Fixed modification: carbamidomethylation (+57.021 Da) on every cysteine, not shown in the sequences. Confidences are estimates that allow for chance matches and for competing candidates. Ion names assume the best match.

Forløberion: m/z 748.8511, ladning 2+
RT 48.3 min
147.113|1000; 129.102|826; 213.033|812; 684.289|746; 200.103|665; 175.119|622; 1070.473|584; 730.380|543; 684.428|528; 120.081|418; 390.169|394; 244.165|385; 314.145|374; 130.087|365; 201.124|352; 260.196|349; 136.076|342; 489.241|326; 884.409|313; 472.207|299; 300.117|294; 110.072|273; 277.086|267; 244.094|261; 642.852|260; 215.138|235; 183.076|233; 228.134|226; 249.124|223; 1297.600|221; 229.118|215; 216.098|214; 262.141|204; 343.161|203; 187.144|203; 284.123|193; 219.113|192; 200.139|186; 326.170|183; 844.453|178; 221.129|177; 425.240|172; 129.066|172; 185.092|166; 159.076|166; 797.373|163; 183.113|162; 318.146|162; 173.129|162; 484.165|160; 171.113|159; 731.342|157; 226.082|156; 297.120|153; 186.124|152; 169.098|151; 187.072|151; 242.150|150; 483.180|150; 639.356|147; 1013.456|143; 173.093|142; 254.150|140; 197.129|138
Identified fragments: 175.119 y1 +R; 472.207 y3 +CH; 684.289 y5 +PD; 797.373 y6 +L; 884.409 y7 +S; 1013.456 y8 +E; 1070.473 y9 +G; 1297.600 y11 +NL; 200.103 b2 +AQ; 314.145 b3 +N; 183.076 b2-NH3; 297.120 b3-NH3; 326.170 int. LPD; 110.072 immonium H
Candidates: {"AQNLGESLPDCHR": 0.99}
Formula: C60H97N21O22S; Theoretical neutral mass: 1495.6838 Da; Mass error: +2.6 ppm; Explained intensity: 27%; Bonds covered: 9 of 12; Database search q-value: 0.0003

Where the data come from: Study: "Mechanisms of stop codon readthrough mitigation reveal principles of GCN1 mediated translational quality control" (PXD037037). Species in the dataset: Caenorhabditis elegans and Homo sapiens. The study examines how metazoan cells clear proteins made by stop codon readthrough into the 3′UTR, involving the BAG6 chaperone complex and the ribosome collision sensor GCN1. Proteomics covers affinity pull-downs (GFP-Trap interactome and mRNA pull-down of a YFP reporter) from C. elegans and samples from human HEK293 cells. Protein digestion was performed with trypsin. Instrument and fragmentation method: Q Exactive HF, HCD.